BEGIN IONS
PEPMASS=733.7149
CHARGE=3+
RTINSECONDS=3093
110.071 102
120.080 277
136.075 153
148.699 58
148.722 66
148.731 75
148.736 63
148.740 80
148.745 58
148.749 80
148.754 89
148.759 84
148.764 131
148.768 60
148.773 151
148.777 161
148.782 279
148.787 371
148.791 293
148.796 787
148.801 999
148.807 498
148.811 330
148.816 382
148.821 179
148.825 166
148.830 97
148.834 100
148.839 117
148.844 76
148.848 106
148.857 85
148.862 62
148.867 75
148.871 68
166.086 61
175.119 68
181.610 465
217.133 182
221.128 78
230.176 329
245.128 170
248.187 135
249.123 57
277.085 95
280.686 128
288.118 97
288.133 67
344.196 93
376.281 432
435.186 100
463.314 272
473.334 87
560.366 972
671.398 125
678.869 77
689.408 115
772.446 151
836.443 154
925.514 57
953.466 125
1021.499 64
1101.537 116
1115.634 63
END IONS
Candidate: FTGEVSLTGQPFVM[Oxidation]EPSK[TMT6plex] - 0.90
Mods: oxidation on M14 and a TMT 6/10/11-plex tag on K18 | Theoretical neutral mass: 2198.1132 Da | Precursor mass error: +4.4 ppm | Matched intensity: 26% | Backbone bonds with an ion: 7 of 17 | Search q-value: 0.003 | Protein match: Elongation factor Ts (tsf, P0A6P3) | Protein's organism: Escherichia coli | Observed mass: 2198.123 Da | Order taken from the database: F1-T2, G3-E4, V5-V13
Fragment annotation: 376.281 -> y1, 463.314 -> y2, 560.366 -> y3, 280.686 -> y3²⁺, 689.408 -> y4, 836.443 -> y5, 249.123 -> b2, 435.186 -> b4, 671.398 -> y4-H2O, 772.446 -> y5-CH4SO, 1115.634 -> y8-CH4SO, 288.133 -> b3-H2O, 221.128 -> a2, 120.080 -> immonium F

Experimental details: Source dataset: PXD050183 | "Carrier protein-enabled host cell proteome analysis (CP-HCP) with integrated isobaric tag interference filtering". Sample organism: Escherichia coli. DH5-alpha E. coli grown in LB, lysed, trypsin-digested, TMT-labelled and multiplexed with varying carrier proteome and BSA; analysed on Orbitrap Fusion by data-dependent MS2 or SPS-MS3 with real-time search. Sample details: strain: DH5-alpha; material: cell lysate digest; medium: LB broth. Proteolysis: trypsin. Fragment spectra were generated by HCD and measured on Orbitrap Fusion.